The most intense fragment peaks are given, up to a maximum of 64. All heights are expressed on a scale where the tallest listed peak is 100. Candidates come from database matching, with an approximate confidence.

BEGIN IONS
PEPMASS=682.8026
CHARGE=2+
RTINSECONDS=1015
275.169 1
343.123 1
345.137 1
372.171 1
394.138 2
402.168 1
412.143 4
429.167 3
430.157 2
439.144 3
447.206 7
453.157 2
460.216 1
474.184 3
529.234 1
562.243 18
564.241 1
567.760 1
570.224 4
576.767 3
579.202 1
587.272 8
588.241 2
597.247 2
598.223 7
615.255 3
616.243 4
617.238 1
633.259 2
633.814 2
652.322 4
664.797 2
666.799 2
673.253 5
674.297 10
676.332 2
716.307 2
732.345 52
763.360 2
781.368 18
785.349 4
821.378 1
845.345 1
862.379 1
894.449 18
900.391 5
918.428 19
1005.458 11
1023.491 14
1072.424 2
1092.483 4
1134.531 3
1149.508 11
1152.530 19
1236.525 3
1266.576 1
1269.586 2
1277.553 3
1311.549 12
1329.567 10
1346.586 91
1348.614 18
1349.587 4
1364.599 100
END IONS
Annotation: 275.169 -> y3 +AGK, 562.243 -> y6 +DGD, 732.345 -> y8 +GI, 918.428 -> y9 +W, 1005.458 -> y10 +S, 1092.483 -> y11 +S, 1149.508 -> y12 +G, 1236.525 -> y13 +S, 633.259 -> b6, 343.123 -> b4-NH3, 429.167 -> b5-H2O, 430.157 -> b5-NH3, 615.255 -> b6-H2O, 673.253 -> b7-NH3, 785.349 -> b8-H2O, 1072.424 -> b11-H2O, 674.297 -> precursor-NH3^2, 1364.599 -> precursor
Top hit: QSGSSWGIDGDAGK
Probability correct: 0.99
Formula: C56H85N17O23 | Matched intensity: 46% | Bonds covered: 8 of 13 | Protein's organism: Periconia digitata | Neutral mass: 1363.591 Da | Residues the ladder does not order: G7-I8, D9-D11, A12-K14

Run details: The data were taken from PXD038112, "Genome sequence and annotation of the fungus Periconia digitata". organism=Periconia digitata. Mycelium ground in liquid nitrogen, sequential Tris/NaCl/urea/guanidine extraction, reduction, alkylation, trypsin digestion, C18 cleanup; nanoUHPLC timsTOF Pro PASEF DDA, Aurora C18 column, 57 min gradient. Experimental condition: strain: Y3 (CNCM I-4278); material: mycelium. Proteins were proteolysed with trypsin. Instrument for these spectra: timsTOF Pro.